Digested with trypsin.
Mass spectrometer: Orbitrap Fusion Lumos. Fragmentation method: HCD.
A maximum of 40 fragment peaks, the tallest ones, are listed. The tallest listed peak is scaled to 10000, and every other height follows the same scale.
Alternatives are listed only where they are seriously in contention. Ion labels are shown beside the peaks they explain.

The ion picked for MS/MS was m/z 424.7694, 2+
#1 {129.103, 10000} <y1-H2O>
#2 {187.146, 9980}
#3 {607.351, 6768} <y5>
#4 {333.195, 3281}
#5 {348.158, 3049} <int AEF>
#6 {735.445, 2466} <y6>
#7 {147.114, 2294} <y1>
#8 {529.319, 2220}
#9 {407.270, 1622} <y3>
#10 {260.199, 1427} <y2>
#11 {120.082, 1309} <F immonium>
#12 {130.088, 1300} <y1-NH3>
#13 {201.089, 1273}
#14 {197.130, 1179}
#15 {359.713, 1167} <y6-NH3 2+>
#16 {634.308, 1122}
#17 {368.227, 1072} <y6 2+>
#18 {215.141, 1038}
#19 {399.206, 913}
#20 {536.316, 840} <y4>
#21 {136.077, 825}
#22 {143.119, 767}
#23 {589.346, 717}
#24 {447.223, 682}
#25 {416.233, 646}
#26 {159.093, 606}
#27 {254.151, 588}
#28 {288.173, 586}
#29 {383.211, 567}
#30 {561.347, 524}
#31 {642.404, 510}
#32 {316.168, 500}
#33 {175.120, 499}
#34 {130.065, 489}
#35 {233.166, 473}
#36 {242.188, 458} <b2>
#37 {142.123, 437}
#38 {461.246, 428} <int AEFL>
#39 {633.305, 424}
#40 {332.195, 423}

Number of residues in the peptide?
Residue count: 7.

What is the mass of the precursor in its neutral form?
Using (m/z − 1.00728) × 2, the mass is 847.524 Da.

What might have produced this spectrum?
LKAEFLK
Probability correct: 99%
Next best: none in contention